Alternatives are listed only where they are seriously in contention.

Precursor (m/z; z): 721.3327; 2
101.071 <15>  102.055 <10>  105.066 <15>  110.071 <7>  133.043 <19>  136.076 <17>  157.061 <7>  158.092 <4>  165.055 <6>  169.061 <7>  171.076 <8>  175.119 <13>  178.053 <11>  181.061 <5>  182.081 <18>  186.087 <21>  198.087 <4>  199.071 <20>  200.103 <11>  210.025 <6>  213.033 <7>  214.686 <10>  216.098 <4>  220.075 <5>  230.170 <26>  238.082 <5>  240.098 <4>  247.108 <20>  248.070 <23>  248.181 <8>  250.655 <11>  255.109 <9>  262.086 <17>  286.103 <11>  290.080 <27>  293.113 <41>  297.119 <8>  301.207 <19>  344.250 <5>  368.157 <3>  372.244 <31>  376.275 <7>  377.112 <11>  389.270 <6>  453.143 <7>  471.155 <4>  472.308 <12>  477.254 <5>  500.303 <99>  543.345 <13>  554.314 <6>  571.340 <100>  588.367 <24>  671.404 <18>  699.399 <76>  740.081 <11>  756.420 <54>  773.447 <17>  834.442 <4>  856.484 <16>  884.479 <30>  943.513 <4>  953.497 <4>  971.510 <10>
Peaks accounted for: 182.08 y1 +Y, 471.16 y3 +C[Carbamidomethyl]E, 301.21 b1 +[TMT6plex]-A, 372.24 b2 +A, 500.30 b3 +Q, 571.34 b4 +A, 699.40 b5 +Q, 756.42 b6 +G, 884.48 b7 +Q, 971.51 b8 +S, 293.11 y2-H2O, 453.14 y3-H2O, 554.31 b4-NH3, 953.50 b8-H2O, 344.25 a2, 472.31 a3, 543.35 a4, 671.40 a5, 856.48 a7, 943.51 a8, 158.09 internal QG-CO, 186.09 internal QG, 198.09 internal QS-H2O, 200.10 internal AQ, 216.10 internal QS, 220.08 internal SC[Carbamidomethyl]-CO, 248.07 internal SC[Carbamidomethyl], 262.09 internal C[Carbamidomethyl]E-CO, 290.08 internal C[Carbamidomethyl]E, 377.11 internal SC[Carbamidomethyl]E, 101.07 imm(Q), 102.06 imm(E), 133.04 imm(C(cam)), 136.08 imm(Y), 230.17 intact tag
Peptide call: [TMT6plex]-AAQAQGQSC[Carbamidomethyl]EY, confident, 99%
Modified residues: a TMT 6/10/11-plex tag on the N-terminus and carbamidomethylation on C9; Elemental formula: C56[13C]4H93N16[15N]O22S; Calculated monoisotopic mass: 1440.6506 Da; Precursor error: +0.1 ppm; Matched intensity: 74%; Source protein: Fibulin-1 (FBLN1, P23142); Taxon: Homo sapiens; Residues whose order the peaks leave open: C9-E10

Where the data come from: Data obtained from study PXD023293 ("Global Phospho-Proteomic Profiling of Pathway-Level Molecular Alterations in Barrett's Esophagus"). Sample source (organism): Homo sapiens. Sample details: material: esophageal biopsy; multiplexed: Barrett's esophagus, paired adjacent normal and non-Barrett's control biopsies. The enzyme used for digestion was trypsin. Source instrument: Q Exactive HF-X. These are deconvoluted peaks, so an ion of higher charge, the precursor included, can appear at its 1+ m/z.